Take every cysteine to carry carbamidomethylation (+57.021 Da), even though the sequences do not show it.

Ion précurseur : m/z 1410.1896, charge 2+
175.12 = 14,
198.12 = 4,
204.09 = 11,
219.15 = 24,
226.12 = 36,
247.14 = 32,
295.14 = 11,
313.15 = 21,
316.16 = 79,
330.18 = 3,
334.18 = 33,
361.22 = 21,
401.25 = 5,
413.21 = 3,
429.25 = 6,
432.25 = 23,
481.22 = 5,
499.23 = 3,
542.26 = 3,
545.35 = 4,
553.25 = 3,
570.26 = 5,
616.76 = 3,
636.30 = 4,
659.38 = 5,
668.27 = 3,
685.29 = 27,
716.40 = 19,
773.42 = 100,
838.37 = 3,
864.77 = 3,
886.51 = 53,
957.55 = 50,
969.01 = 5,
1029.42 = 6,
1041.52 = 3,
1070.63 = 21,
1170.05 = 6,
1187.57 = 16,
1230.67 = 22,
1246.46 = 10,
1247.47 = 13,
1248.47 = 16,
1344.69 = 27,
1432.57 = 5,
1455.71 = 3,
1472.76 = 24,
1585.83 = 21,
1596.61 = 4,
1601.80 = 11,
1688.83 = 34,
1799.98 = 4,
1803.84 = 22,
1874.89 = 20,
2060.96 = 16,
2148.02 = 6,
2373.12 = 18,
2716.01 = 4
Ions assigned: 175.12 (y(1) +R); 361.22 (y(3) +SV); 432.25 (y(4) +A); 545.35 (y(5) +L); 659.38 (y(6) +N); 716.40 (y(7) +G); 773.42 (y(8) +G); 886.51 (y(9) +L); 957.55 (y(10) +A); 1070.63 (y(11) +L); 1230.67 (y(12) +C); 1344.69 (y(13) +N); 1472.76 (y(14) +Q); 1601.80 (y(15) +E); 1688.83 (y(16) +S); 1803.84 (y(17) +D); 1874.89 (y(18) +A); 2060.96 (y(19) +W); 2148.02 (y(20) +S); 2373.12 (y(22) +PQ); 247.14 (b(2) +FV); 334.18 (b(3) +S); 1455.71 (y(14)-NH3); 316.16 (b(3)-H2O); 429.25 (b(4)-H2O); 219.15 (a(2)); 198.12 (int(PQ-CO)); 226.12 (int(PQ)); 295.14 (int(PQS-H2O)); 313.15 (int(PQS)); 499.23 (int(PQSW)); 685.29 (int(PQSWAD))
Candidate peptides:
* FVSIPQSWADSEQNCLALGGNLASVR [0.99]
Chemical formula: C122H191N35O40S
Backbone bonds with an ion: 22 of 25
Neutral mass: 2818.365 Da

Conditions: Taxonomy: Salmo salar. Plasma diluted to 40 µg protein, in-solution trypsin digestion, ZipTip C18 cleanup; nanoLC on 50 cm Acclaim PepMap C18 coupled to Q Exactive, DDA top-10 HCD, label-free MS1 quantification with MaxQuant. Sample details: material: blood plasma. The sample was digested using trypsin. The mass spectrometer used for acquisition was Q Exactive.